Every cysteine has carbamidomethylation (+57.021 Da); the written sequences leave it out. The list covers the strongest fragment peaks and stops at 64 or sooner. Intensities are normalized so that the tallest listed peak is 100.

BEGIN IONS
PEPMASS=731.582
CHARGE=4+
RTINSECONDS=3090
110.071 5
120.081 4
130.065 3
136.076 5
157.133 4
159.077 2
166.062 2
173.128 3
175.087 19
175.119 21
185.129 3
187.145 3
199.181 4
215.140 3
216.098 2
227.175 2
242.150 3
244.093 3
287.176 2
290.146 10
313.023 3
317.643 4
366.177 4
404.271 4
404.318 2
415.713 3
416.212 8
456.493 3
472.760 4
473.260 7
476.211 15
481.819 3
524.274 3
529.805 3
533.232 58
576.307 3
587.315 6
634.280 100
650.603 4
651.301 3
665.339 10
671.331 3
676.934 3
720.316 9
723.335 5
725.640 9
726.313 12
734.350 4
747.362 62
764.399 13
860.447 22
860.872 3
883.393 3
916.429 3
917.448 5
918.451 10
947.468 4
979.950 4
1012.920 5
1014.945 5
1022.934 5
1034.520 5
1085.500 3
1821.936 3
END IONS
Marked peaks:
175.119  y1
290.146  y2
476.211  y4
533.232  y5
634.280  y6
317.643  y6++
747.362  y7
860.447  y8
1034.520  y10
159.077  TG internal
187.145  IT-CO internal
199.181  II-CO internal
215.140  IT internal
216.098  TGG internal
227.175  II internal
244.093  NE internal
110.071  immonium H
Suggested sequence: QGHTGAVTCIWM[Oxidation]NEQCSSIITGGEDR - 90%
Modifications: oxidation on M12 | Theoretical neutral mass: 2922.2695 Da | Protein match: Protein FAN (NSMAF, Q92636) | Organism: Homo sapiens | Precursor neutral mass: 2922.299 Da | Order taken from the database: Q1-C16, G23-E24

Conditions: The biological source of the sample is Homo sapiens. The fragments were produced by HCD.